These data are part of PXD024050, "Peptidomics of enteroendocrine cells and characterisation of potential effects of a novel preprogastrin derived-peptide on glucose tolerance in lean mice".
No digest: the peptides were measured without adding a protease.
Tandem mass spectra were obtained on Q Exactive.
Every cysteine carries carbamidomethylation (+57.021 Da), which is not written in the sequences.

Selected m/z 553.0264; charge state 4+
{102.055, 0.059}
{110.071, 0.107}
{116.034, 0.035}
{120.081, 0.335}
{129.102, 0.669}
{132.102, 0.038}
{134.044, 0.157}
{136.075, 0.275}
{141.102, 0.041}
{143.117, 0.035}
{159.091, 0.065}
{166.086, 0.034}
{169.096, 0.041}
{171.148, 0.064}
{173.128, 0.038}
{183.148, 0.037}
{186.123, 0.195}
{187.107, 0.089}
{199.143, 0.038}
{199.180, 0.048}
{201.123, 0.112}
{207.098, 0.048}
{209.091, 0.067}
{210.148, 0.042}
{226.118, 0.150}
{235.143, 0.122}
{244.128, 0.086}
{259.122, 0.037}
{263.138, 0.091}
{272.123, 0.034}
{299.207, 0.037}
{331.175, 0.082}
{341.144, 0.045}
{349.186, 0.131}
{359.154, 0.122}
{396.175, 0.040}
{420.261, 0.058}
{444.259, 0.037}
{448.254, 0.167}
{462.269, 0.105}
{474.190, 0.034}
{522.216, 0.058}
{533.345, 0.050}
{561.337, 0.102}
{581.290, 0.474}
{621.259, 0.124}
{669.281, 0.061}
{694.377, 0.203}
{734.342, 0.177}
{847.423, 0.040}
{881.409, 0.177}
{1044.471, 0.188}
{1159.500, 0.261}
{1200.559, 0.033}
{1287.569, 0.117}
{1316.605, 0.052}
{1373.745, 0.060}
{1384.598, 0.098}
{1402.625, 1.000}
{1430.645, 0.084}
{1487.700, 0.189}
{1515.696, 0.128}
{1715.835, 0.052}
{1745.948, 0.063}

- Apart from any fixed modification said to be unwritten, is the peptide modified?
  No, none to report.

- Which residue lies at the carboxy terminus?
  Residue: aspartate (D).

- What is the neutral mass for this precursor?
  Using (m/z − 1.00728) × 4, the mass is 2208.076 Da.

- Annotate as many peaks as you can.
  134.044 y(1) +D; 396.175 y(3) +YV; 581.290 y(5) +GK; 694.377 y(6) +L; 244.128 b(2) +DK; 359.154 b(3) +D; 522.216 b(4) +Y; 669.281 b(5) +F; 1200.559 b(9); 1402.625 b(11) +SD; 1515.696 b(12) +I; 116.034 y(1)-H2O; 226.118 b(2)-H2O; 341.144 b(3)-H2O; 1384.598 b(11)-H2O; 1487.700 a(12); 186.123 internal-GK; 235.143 internal-YV-CO; 263.138 internal-YV; 299.207 internal-LGK; 349.186 internal-GKY; 448.254 internal-GKYV; 462.269 internal-LGKY; 474.190 internal-RDSD; 120.081 imm(F); 136.075 imm(Y)

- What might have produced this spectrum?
  - DKDYFLFRDSDILGKYVD - 98%